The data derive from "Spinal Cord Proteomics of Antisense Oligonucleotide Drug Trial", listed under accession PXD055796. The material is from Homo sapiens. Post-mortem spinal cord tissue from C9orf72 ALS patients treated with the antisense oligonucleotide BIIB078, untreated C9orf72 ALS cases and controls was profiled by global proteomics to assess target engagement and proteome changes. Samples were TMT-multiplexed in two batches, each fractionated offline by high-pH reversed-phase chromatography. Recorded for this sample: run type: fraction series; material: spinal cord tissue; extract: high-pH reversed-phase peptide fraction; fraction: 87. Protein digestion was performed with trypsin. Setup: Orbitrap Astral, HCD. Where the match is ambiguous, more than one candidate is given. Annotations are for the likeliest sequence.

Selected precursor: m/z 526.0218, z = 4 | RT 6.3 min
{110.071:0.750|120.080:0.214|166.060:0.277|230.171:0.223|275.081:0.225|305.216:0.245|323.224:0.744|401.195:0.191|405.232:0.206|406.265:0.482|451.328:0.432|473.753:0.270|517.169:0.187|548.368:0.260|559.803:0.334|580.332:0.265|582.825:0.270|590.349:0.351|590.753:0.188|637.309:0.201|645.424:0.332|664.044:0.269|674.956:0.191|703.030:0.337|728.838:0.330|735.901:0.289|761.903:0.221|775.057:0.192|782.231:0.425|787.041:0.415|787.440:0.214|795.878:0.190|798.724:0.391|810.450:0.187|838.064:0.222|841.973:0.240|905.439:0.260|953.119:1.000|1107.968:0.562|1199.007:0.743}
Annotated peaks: 451.33 (y1); 548.37 (y2); 645.42 (y3); 406.27 (b1); 590.35 (b3); 120.08 (imm. F); 305.22 (cleaved tag)
Candidate sequences:
* [+304.2071]-TPSC[+57.0215]GDIC[+57.0215]NFPPK[+304.2071]: fairly high
Modifications: a TMTpro tag on the N-terminus, carbamidomethylation on C4, carbamidomethylation on C8 and a TMTpro tag on K13 | Chemical formula: C79[13C]14H147N19[15N]4O27S2 | Precursor mass error: -2.3 ppm | Intensity explained: 17% | Cleavages seen: 5 of 12 | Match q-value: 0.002 | From protein: C4b-binding protein alpha chain (C4BPA, P04003) | Position in protein: 419-431 | Taxon: Homo sapiens | Neutral mass: 2100.058 Da